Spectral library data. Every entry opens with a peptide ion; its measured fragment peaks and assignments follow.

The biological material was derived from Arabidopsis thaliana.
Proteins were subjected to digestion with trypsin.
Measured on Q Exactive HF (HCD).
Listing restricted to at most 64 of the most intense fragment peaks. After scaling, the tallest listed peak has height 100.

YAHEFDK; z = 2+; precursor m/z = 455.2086
65.011 (1.4)
70.066 (9.5)
72.082 (5.9)
73.272 (1.4)
76.750 (1.4)
84.045 (18.6) "E-H2O immonium"
84.081 (42.5) "K-NH3 immonium"
86.097 (32.2)
87.056 (2.9)
88.040 (2.3) "D immonium"
91.055 (1.9)
101.072 (5.7)
102.056 (8.6) "E immonium"
110.072 (49.7) "H immonium"
119.050 (2.1)
120.081 (7.8) "F immonium"
129.066 (6.5)
129.103 (29.3) "y1-H2O"
130.087 (18.3) "y1-NH3"
136.076 (100.0) "Y immonium"
136.086 (2.4)
136.800 (1.9)
141.067 (2.8)
147.113 (21.2) "y1"
155.118 (10.4)
175.119 (6.5)
176.872 (1.6)
193.703 (1.7)
195.075 (1.6)
200.139 (27.1)
207.113 (20.0) "a2"
209.105 (13.4) "AH internal"
226.119 (2.8)
228.134 (1.8)
231.111 (1.6)
234.144 (2.7)
235.108 (3.8) "b2"
239.115 (3.2) "HE-CO internal"
240.098 (1.8)
249.098 (3.4) "HE-H2O internal"
262.141 (11.4) "y2"
267.109 (22.0) "HE internal"
302.157 (6.7)
302.192 (1.9)
338.155 (15.6) "y5++"
348.186 (2.3)
372.168 (7.2) "b3"
373.679 (2.2) "y6++"
389.341 (2.0)
396.170 (3.1)
409.207 (8.3) "y3"
420.682 (2.9)
426.266 (2.7)
449.236 (2.0)
489.233 (1.9)
508.160 (1.6)
520.245 (3.2) "y4-H2O"
529.202 (10.6) "HEFD internal"
538.253 (7.0) "y4"
675.305 (2.5) "y5"
683.335 (1.8)
ID confidence: firm